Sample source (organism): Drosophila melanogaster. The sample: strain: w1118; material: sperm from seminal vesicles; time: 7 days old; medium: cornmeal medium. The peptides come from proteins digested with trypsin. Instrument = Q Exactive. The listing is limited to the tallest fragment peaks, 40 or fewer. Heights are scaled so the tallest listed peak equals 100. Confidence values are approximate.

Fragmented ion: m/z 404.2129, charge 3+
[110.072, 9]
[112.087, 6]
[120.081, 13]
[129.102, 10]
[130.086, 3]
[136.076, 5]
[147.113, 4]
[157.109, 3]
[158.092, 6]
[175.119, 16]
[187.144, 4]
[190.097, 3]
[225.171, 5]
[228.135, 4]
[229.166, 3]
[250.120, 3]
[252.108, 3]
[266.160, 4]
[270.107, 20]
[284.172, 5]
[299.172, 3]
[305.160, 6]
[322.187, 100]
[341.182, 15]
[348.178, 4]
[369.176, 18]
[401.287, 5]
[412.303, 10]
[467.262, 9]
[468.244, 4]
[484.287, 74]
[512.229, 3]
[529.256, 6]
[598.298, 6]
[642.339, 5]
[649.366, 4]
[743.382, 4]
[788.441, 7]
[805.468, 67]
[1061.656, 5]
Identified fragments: 147.113 y1; 284.172 y2; 529.256 y4; 642.339 y5; 743.382 y6; 270.107 b3; 369.176 b4; 468.244 b5; 129.102 y1-H2O; 130.086 y1-NH3; 266.160 y2-H2O; 512.229 y4-NH3; 341.182 a4; 110.072 H immonium
Possible sequences:
1. PGDVVTLMNHK | 99%
Backbone bonds with an ion: 7 of 10
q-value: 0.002
Organism: Drosophila melanogaster
Measured neutral mass: 1209.617 Da
Stretches of unproven order: P1-D3, M8-N9